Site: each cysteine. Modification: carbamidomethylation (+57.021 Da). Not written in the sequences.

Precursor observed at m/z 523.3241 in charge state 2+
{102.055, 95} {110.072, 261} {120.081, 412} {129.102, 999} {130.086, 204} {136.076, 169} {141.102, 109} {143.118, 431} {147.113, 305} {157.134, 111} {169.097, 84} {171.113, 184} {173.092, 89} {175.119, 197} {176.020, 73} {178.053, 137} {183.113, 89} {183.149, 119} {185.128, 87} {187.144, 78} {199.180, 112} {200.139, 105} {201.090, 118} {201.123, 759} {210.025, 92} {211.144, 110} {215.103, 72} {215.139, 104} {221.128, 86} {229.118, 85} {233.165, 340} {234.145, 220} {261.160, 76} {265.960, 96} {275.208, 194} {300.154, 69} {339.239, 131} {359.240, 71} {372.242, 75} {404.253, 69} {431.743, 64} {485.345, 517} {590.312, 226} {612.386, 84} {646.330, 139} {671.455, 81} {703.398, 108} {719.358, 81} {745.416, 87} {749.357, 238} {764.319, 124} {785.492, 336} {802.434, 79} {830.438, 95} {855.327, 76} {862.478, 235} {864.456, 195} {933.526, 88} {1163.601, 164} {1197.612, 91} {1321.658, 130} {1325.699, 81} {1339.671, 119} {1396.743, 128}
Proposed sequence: LFNSVPIKK
Probability correct: 0.99
Mods: none; Elemental formula: C50H84N12O12; Theoretical neutral mass: 1044.6332 Da; Precursor error: +0.5 ppm; Intensity explained: 33%; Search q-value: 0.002; Stretches of unproven order: L1-F2, N3-V5, P6-I7
Identified fragments: y1-H2O (129.102), y4 (485.345), immonium F (120.081), a2 (233.165), y7 (785.492), y1 (147.113), y1-NH3 (130.086), y2 (275.208), int PIK (339.239), b2 (261.160)

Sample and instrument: Proteins were digested with trypsin. Fragment m/z values are singly charged equivalents where a charge could be assigned, and as recorded otherwise.